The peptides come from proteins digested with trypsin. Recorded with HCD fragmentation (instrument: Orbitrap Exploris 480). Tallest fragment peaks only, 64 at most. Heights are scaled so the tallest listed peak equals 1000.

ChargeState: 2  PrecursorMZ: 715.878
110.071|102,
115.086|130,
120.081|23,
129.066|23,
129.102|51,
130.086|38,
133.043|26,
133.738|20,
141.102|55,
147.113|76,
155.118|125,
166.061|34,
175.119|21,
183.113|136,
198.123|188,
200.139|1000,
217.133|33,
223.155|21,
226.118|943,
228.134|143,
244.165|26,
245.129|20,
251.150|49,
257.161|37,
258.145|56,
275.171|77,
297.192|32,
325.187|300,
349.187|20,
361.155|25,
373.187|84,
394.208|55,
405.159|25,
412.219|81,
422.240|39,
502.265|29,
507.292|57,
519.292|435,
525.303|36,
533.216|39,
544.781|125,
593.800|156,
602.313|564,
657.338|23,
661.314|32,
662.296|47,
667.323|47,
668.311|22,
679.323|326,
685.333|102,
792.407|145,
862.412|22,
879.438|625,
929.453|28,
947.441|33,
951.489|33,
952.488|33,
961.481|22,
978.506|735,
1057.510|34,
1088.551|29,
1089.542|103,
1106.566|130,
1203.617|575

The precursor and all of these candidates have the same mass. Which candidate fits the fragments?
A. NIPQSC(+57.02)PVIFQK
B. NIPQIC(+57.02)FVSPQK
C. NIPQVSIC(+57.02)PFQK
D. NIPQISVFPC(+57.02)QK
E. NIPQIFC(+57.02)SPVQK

Option: C; peptide: NIPQVSIC(+57.02)PFQK. How many b and y ions does each candidate match? 9 for A, 8 for B, 13 for C, 9 for D and 9 for E.

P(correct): 99%
What each peak is:
  200.139 a2
  226.118 internal PQ
  978.506 y8
  879.438 y7
  1203.617 y10
  602.313 y10++
  519.292 y4
  679.323 y5
  325.187 b3
  198.123 internal PQ-CO
  593.800 y10-NH3++
  792.407 y6
  228.134 b2
  1106.566 y9
  544.781 y9-H2O++
  1089.542 y9-NH3
  685.333 internal PQVSIC(+57.02)
  373.187 internal PFQ
  412.219 internal PQVS
  275.171 y2
  147.113 y1
  258.145 y2-NH3
  129.102 y1-H2O
  662.296 y5-NH3
  533.216 internal C(+57.02)PFQ
  422.240 y3
  130.086 y1-NH3
  257.161 y2-H2O
  525.303 internal PQVSI
  217.133 internal PF-CO
  297.192 a3
  1088.551 y9-H2O
  502.265 y4-NH3
  133.043 C(cam) immonium
  405.159 internal C(+57.02)PF
  361.155 internal SIC(+57.02)
  120.081 F immonium
  862.412 y7-NH3
  961.481 y8-NH3
  245.129 internal PF